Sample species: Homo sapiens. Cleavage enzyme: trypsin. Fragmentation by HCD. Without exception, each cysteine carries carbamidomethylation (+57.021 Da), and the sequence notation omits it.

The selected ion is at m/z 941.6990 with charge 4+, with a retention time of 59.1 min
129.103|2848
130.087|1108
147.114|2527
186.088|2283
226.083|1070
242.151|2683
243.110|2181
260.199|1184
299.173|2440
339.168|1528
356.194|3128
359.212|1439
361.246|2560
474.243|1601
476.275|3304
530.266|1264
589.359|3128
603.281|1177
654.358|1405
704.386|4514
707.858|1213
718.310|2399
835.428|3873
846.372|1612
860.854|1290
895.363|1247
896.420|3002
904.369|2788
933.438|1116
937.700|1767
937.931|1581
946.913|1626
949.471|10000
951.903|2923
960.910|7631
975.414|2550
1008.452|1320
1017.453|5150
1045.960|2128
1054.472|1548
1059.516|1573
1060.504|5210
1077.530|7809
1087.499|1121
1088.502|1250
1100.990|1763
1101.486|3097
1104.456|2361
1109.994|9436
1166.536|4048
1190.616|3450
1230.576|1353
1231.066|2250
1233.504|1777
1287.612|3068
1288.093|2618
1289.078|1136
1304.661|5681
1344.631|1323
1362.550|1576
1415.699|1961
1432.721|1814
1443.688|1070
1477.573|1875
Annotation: 147.114 (y1 +K); 260.199 (y2 +I); 361.246 (y3 +T); 476.275 (y4 +D); 589.359 (y5 +L); 704.386 (y6 +D); 835.428 (y7 +M); 949.471 (y8 +N); 1077.530 (y9 +Q); 1190.616 (y10 +L); 1304.661 (y11 +N); 1432.721 (y12 +Q); 359.212 (b3 +KMV); 474.243 (b4 +D); 603.281 (b5 +E); 718.310 (b6 +D); 846.372 (b7 +Q); 975.414 (b8 +E); 1104.456 (b9 +E); 1233.504 (b10 +E); 1362.550 (b11 +E); 1477.573 (b12 +D); 860.854 (b14(2+) +KD); 904.369 (b15(2+) +S); 960.910 (b16(2+) +I); 1017.453 (b17(2+) +L); 1045.960 (b18(2+) +G); 1109.994 (b19(2+) +Q); 1166.536 (b20(2+) +I); 1230.576 (b21(2+) +Q); 896.420 (b23(3+) +NL); 129.103 (y1-18); 130.087 (y1-17); 1059.516 (y9-18); 1060.504 (y9-17); 530.266 (y9-18(2+)); 1415.699 (y12-17); 707.858 (y12-18(2+)); 895.363 (b15-18(2+)); 951.903 (b16-18(2+)); 1008.452 (b17-18(2+)); 1100.990 (b19-18(2+)); 1101.486 (b19-17(2+)); 186.088 (internal GQ); 242.151 (internal QI); 243.110 (internal QN); 299.173 (internal LGQ); 356.194 (internal IQN)
Peptide call: KMVDEDQEEEEDKDSILGQIQNLQNMDLDTIK [99%]
Modifications: none
Molecular formula: C155H255N41O63S2
Matched intensity: 85%
Taxon: Homo sapiens
Order taken from the database: K1-V3, K13-D14